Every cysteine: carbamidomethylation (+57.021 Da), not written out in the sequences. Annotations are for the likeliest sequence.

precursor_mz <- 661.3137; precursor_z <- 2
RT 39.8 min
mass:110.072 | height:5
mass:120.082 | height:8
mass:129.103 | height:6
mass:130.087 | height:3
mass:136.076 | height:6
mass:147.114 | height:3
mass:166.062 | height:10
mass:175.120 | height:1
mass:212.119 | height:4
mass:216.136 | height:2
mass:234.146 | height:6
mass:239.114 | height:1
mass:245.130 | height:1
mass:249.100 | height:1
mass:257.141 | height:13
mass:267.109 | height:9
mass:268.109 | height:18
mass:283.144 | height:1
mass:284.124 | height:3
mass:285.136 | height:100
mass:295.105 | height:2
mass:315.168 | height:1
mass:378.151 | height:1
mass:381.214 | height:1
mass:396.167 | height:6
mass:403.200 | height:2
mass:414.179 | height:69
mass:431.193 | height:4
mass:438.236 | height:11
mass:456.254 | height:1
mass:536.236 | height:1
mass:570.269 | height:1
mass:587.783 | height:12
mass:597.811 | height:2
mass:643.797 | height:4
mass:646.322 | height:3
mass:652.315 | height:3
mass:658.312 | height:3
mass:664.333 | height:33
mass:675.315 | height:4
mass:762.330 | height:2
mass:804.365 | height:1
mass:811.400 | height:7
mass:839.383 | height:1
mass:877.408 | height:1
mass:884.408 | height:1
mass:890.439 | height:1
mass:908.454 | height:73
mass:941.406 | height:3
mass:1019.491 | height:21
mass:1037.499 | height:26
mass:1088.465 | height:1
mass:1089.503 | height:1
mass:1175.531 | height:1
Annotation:
147.114	y1
234.146	y2
381.214	y3
438.236	y4
664.333	y6
811.400	y7
908.454	y8
1037.499	y9
587.783	y10++
285.136	b2
414.179	b3
1175.531	b10
129.103	y1-H2O
130.087	y1-NH3
216.136	y2-H2O
646.322	y6-H2O
890.439	y8-H2O
1019.491	y9-H2O
396.167	b3-H2O
257.141	a2
652.315	parent-H2O++
239.114	int HE-CO
245.130	int PF
249.100	int HE-H2O
267.109	int HE
284.124	int PEG
431.193	int FPEG
675.315	int PFPEGF
110.072	Imm-H
120.082	Imm-F
Shortlist: {"FHEPFPEGFSK": 0.99}
Modifications: none; Monoisotopic mass: 1320.6139 Da; Share of listed intensity explained: 86%; Cleavages seen: 9 of 10; Protein match: NADPH oxidase 4 (NOX4, Q9NPH5); Residues: 247-257; Residues whose order the peaks leave open: P6-E7

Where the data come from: Taxonomy: Homo sapiens. How were the ions fragmented? By HCD.